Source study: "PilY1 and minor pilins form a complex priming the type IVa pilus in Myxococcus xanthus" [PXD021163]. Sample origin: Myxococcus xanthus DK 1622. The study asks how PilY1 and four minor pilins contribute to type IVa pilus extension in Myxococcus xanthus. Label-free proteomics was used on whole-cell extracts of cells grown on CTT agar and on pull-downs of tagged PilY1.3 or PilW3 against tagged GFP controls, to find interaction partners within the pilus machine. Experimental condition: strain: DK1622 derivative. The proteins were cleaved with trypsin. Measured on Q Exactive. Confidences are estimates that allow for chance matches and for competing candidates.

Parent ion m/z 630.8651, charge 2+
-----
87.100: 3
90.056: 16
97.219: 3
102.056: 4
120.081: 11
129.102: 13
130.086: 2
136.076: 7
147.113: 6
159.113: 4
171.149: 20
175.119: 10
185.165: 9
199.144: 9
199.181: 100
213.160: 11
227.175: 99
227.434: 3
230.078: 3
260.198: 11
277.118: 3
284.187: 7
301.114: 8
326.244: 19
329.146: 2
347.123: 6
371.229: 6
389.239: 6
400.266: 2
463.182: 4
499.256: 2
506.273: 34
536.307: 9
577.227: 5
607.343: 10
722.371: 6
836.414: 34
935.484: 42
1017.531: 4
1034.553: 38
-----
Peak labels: y1 +K 147.113, y2 +L 260.198, y3 +E 389.239, y4 +F 536.307, y5 +A 607.343, y6 +D 722.371, y7 +N 836.414, y8 +V 935.484, y9 +V 1034.553, b2 +LL 227.175, b3 +V 326.244, y1-H2O 129.102, y1-NH3 130.086, y3-H2O 371.229, y9-NH3 1017.531, a2 199.181, int(VV-CO) 171.149, int(LV-CO) 185.165, int(VV) 199.144, int(LV) 213.160, int(ND) 230.078, int(FE) 277.118, int(NDA) 301.114, int(VND) 329.146, int(DAFE) 463.182, Imm-E 102.056, Imm-F 120.081
Likeliest peptide: LLVVNDAFELK, very strong, 99%
Mods: none
Monoisotopic mass: 1259.7125 Da
Precursor mass error: +2.5 ppm
Matched intensity: 83%
Bonds covered: 9 of 10
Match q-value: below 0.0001
From protein: Inosine-5'-monophosphate dehydrogenase (guaB, Q1D5W4)
Residues: 181-191
Organism: Myxococcus xanthus
Neutral mass: 1259.716 Da
Order not fixed by the main ion series: none